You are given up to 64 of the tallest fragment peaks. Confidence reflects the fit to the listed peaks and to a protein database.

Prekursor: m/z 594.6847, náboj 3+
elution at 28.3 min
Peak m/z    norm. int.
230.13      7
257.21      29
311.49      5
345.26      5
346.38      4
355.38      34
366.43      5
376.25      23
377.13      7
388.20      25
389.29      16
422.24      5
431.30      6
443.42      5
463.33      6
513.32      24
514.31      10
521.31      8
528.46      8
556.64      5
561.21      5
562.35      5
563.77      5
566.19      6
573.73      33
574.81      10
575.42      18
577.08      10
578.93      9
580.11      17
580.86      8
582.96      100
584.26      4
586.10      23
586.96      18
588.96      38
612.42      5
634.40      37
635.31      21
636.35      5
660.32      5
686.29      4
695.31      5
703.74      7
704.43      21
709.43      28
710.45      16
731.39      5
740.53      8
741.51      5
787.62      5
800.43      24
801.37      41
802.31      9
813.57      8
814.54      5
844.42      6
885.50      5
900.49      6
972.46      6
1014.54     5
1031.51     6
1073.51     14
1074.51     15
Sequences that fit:
#1 (+229.16)-YQLPPGSTPVHK(+229.16) (very strong)
Mass error: +4.6 ppm; Bond coverage: 9 of 11; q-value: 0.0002; Order taken from the database: Y1-Q2, P5-G6
Peak labels: 376.25 [y1], 513.32 [y2], 257.21 [y2 2+], 612.42 [y3], 709.43 [y4], 355.38 [y4 2+], 521.31 [b2], 634.40 [b3], 731.39 [b4], 885.50 [b6], 443.42 [b6 2+], 972.46 [b7], 1073.51 [b8], 586.10 [b9 2+], 528.46 [b8-H2O 2+], 577.08 [b9-H2O 2+], 800.43 [a5], 588.96 [parent-H2O 3+], 377.13 [y1 isotope], 514.31 [y2 isotope], 710.45 [y4 isotope]

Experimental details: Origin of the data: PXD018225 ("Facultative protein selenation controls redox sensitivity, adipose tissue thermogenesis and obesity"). Sample from Mus musculus. The proteins underwent trypsin digestion. Mass spectrometer: LTQ Orbitrap Velos. Fragmentation method: CID. Expect fragment mass errors of up to 0.5 m/z.